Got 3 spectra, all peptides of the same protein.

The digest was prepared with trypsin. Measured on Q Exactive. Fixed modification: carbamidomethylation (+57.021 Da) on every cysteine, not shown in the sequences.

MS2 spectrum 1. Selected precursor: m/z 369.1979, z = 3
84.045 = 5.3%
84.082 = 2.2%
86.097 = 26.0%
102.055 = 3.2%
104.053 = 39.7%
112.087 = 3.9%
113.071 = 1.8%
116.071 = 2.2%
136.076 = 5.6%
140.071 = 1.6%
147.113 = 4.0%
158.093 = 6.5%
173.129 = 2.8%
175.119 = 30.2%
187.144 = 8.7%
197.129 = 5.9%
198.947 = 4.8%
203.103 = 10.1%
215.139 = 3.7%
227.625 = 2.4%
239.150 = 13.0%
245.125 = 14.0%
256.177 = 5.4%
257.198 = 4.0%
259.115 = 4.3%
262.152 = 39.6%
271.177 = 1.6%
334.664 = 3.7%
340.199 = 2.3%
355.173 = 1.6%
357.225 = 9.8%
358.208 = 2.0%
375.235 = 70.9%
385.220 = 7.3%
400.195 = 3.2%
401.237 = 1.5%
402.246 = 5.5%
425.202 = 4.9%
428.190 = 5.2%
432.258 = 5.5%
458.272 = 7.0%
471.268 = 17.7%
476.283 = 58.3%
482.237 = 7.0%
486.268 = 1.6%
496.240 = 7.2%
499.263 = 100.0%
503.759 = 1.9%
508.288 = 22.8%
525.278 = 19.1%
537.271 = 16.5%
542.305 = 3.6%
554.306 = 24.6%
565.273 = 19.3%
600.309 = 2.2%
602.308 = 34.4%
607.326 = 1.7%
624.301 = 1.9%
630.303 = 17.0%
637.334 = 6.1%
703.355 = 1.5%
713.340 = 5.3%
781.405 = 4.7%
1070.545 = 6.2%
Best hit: VRENMTLSR
Certainty: 0.99
Other possibilities: none in contention
Identified fragments: 84.045 [imm E-H2O]; 86.097 [imm L/I]; 102.055 [imm E]; 104.053 [imm M]; 112.087 [imm R-NH3]; 158.093 [y1-NH3]; 175.119 [y1]; 187.144 [int TL-CO]; 197.129 [int TL-H2O]; 215.139 [int TL]; 239.150 [b2-NH3]; 245.125 [y2-NH3]; 256.177 [b2]; 262.152 [y2]; 357.225 [a3]; 358.208 [y3-NH3]; 375.235 [y3]; 385.220 [b3]; 400.195 [int REN]; 458.272 [y4-H2O]; 471.268 [a4]; 476.283 [y4]; 482.237 [b4-NH3]; 499.263 [b4]; 503.759 [y8^2]; 602.308 [a5]; 607.326 [y5]; 630.303 [b5]; 703.355 [y6-H2O]; 713.340 [b6-H2O]

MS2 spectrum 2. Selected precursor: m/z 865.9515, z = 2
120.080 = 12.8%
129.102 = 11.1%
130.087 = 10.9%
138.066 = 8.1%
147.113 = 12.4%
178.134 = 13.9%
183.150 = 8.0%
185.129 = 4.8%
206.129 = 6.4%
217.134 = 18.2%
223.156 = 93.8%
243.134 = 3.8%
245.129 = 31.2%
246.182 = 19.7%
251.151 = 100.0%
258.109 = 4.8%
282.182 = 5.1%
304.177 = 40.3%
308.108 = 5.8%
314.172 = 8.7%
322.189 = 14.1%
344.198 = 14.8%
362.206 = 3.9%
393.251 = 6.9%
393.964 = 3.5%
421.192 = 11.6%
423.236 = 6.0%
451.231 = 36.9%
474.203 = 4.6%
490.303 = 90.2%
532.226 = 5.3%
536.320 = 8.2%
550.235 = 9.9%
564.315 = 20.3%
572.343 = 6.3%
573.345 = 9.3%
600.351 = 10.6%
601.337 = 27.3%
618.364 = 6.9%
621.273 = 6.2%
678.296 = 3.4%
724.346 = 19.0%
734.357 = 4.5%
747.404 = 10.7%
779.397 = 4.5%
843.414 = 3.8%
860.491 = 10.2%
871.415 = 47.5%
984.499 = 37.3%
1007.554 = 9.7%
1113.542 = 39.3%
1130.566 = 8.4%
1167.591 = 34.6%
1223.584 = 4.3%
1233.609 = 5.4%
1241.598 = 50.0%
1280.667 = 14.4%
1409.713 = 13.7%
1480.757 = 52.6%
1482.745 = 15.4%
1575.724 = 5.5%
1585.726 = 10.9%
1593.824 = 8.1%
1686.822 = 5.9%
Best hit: HLAEICFLEQPFVK
Certainty: 0.99
Other possibilities: none in contention
Identified fragments: 120.080 [imm F]; 129.102 [y1-H2O]; 130.087 [y1-NH3]; 147.113 [y1]; 185.129 [int LA]; 217.134 [int PF-CO]; 223.156 [a2]; 243.134 [int EI]; 245.129 [int PF]; 246.182 [y2]; 251.151 [b2]; 258.109 [int EQ]; 304.177 [b3-H2O]; 308.108 [int CF]; 314.172 [int LAE]; 322.189 [b3]; 344.198 [int PFV]; 393.251 [y3]; 421.192 [int ICF]; 423.236 [a4]; 451.231 [b4]; 474.203 [int AEIC]; 490.303 [y4]; 536.320 [a5]; 550.235 [int EICF]; 564.315 [b5]; 601.337 [y5-NH3]; 618.364 [y5]; 724.346 [b6]; 734.357 [b12-H2O^2]; 747.404 [y6]; 860.491 [y7]; 871.415 [b7]; 984.499 [b8]; 1007.554 [y8]; 1113.542 [b9]; 1167.591 [y9]; 1223.584 [b10-H2O]; 1241.598 [b10]; 1280.667 [y10]; 1409.713 [y11]; 1480.757 [y12]; 1593.824 [y13]

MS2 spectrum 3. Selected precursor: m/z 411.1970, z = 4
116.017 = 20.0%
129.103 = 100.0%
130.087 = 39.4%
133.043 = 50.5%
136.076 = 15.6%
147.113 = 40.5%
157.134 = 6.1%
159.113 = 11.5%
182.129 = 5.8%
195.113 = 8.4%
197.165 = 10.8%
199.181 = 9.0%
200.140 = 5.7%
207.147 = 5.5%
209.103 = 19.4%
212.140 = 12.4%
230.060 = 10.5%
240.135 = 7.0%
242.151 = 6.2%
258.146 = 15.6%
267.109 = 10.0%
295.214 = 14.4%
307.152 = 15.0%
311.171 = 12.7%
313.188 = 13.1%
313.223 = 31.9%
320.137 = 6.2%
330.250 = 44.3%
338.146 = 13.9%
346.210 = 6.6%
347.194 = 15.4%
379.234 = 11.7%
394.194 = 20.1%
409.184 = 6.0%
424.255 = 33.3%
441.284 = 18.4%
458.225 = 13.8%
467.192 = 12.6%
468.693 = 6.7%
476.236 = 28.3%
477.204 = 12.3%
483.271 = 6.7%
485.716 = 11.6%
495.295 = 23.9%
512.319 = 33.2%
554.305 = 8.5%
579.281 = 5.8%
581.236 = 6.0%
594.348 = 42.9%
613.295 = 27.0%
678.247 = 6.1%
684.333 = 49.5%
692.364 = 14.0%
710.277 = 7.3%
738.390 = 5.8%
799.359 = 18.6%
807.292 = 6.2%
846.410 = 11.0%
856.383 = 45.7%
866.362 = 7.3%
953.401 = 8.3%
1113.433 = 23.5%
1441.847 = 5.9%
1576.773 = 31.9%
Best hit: KALQACNGDAHEAEK
Certainty: 0.99
Other possibilities: none in contention
Identified fragments: 129.103 [y1-H2O]; 130.087 [y1-NH3]; 133.043 [imm C(cam)]; 147.113 [y1]; 182.129 [b2-H2O]; 200.140 [b2]; 209.103 [int AH]; 212.140 [b4-H2O^2]; 242.151 [int LQ]; 258.146 [y2-H2O]; 267.109 [int HE]; 295.214 [b3-H2O]; 307.152 [y5^2]; 313.188 [int ALQ]; 313.223 [b3]; 320.137 [int AHE-H2O]; 338.146 [int AHE]; 347.194 [y3]; 409.184 [int AHEA]; 424.255 [b4-NH3]; 441.284 [b4]; 458.225 [y4-H2O]; 467.192 [int HEAE]; 476.236 [y4]; 477.204 [y9-NH3^2]; 485.716 [y9^2]; 495.295 [b5-NH3]; 512.319 [b5]; 613.295 [y5]; 684.333 [y6]; 799.359 [y7]; 856.383 [y8]; 953.401 [y9-NH3]; 1113.433 [y10-NH3]
Probable co-eluting peptide: KVCEYAHAQK (3+, m/z 411.87): 346.210 [y3]; 483.271 [y4]; 554.305 [y5]; 846.410 [y7]

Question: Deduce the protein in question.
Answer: Elongation factor Ts (tsf, A0A0B7GS02, Treponema phagedenis).

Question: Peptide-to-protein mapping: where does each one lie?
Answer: KALQACNGDAHEAEK (24-38), VRENMTLSR (122-130), HLAEICFLEQPFVK (232-245).

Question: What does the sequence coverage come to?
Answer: They account for 38 of the protein's 279 residues (14%).